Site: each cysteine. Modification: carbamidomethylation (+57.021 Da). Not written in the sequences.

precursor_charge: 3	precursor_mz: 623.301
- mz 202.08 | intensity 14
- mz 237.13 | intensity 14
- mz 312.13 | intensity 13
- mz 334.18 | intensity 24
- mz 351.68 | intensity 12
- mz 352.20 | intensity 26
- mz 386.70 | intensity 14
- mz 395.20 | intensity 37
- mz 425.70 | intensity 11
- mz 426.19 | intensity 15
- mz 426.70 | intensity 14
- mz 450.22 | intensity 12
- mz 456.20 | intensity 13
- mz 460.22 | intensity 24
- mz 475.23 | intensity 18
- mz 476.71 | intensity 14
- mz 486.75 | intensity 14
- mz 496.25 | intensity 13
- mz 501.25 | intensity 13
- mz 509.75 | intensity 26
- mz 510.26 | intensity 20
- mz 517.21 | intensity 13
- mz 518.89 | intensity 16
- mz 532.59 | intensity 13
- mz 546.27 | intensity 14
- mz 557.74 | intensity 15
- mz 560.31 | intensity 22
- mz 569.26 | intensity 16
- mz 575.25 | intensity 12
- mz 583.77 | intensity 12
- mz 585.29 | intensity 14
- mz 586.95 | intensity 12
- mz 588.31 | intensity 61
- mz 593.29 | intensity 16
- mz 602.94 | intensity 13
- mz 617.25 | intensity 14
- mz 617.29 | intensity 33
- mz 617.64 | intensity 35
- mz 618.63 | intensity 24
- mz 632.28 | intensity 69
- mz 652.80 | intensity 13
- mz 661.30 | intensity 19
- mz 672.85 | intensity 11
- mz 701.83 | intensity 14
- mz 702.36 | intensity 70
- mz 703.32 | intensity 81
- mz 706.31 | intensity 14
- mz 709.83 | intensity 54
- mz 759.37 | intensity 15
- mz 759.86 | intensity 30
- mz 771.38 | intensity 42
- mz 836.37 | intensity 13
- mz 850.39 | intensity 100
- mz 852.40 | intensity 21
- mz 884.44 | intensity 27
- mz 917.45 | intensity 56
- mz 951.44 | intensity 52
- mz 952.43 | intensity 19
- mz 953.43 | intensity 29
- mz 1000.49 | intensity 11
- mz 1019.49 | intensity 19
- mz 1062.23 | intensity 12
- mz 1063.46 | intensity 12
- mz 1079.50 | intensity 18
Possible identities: {"KCSVINSQTFATCHSK": 0.99}
Formula: C77H126N24O26S2
Intensity explained: 51%
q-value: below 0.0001
Protein match: Mucin-6 (MUC6, Q6W4X9)
Location: 1060-1075
Order not fixed by the main ion series: K1-V4, T12-K16
Peak labels:
internal NS 202.08
b6^2 351.68
b7^2 395.20
y7^2 425.70
b8-18^2 450.22
internal CSVI 460.22
b4 475.23
b9^2 509.75
y10-17^2 575.25
y10^2 583.77
b5 588.31
precursor-18^3 617.29
y5 632.28
b6 702.36
y6 703.32
b7-18 771.38
y7 850.39
b15-18^2 852.40
b8 917.45
y8 951.44
b9-18 1000.49
y9 1079.50

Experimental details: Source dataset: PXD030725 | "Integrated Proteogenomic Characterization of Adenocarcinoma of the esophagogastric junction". organism=Homo sapiens. Recorded for this sample: material: esophagogastric junction tissue. The peptides result from digestion with trypsin. Recorded on autoflex.